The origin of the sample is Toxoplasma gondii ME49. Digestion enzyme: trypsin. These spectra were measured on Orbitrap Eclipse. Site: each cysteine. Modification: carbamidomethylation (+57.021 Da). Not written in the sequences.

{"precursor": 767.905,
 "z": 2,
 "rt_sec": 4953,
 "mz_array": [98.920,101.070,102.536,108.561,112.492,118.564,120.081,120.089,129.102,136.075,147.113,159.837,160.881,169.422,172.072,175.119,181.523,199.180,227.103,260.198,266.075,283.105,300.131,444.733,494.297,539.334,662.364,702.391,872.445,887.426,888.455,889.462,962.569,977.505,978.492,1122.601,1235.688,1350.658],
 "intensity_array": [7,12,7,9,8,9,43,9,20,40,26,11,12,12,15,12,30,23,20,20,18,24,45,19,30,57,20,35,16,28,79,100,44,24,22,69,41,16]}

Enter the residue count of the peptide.
14 residues in total.

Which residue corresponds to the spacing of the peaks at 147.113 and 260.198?
The gap comes to 113.085. The residue that fits is leucine or isoleucine (L/I), residue mass 113.084.

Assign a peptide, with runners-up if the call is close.
NGQLCGNALIAYLK
Match confidence: 0.99
Could also be: none in contention

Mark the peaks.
[(101.070, "Q immonium"), (129.102, "y1-H2O"), (136.075, "Y immonium"), (147.113, "y1"), (172.072, "b2"), (260.198, "y2"), (283.105, "b3-NH3"), (300.131, "b3"), (494.297, "y4"), (962.569, "y9"), (1122.601, "y10"), (1235.688, "y11")]